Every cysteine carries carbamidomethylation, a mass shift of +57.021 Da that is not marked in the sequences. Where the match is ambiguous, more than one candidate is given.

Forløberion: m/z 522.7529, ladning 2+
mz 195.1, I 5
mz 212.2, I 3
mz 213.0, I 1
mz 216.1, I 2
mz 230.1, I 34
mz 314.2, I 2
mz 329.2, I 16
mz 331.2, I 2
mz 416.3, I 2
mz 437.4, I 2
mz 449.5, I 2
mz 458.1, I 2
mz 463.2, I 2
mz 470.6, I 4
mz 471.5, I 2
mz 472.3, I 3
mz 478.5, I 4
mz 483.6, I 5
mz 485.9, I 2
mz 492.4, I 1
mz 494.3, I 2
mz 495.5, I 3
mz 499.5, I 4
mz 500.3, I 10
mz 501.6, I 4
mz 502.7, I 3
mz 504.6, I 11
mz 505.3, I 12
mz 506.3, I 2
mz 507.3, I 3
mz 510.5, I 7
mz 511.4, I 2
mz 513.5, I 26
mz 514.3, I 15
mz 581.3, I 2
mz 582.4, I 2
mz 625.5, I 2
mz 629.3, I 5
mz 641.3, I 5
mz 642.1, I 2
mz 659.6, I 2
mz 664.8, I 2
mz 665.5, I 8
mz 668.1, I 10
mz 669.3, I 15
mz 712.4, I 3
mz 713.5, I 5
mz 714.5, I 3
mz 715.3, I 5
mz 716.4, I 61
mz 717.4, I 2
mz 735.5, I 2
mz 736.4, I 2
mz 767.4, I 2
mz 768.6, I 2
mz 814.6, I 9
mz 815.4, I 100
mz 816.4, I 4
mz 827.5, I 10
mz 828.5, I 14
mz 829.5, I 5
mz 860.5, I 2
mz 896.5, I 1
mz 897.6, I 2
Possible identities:
1. TQVSEWER[+10.0083] [firm, 99%]
Elemental formula: C38[13C]6H67N9[15N]4O16
Explained intensity: 56%
Backbone bonds with an ion: 6 of 7
Neutral mass: 1043.491 Da
Residues the ladder does not order: E7-R8
Explained peaks: [(212.2, "b2-H2O"), (230.1, "b2"), (314.2, "y2"), (329.2, "b3"), (472.3, "y7²⁺"), (500.3, "y3"), (513.5, "p-H2O²⁺"), (629.3, "y4"), (713.5, "b6-H2O"), (714.5, "b6-H2O M+1"), (716.4, "y5"), (717.4, "y5 M+1"), (815.4, "y6"), (816.4, "y6 M+1")]

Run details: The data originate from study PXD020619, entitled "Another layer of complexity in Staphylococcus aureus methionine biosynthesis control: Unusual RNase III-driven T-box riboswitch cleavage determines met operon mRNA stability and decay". The sample comes from Staphylococcus aureus subsp. aureus str. Newman. The protein sample was treated with trypsin for digestion. Ions fragmented via CID. Fragments were measured at unit resolution, so match them within 0.5 m/z.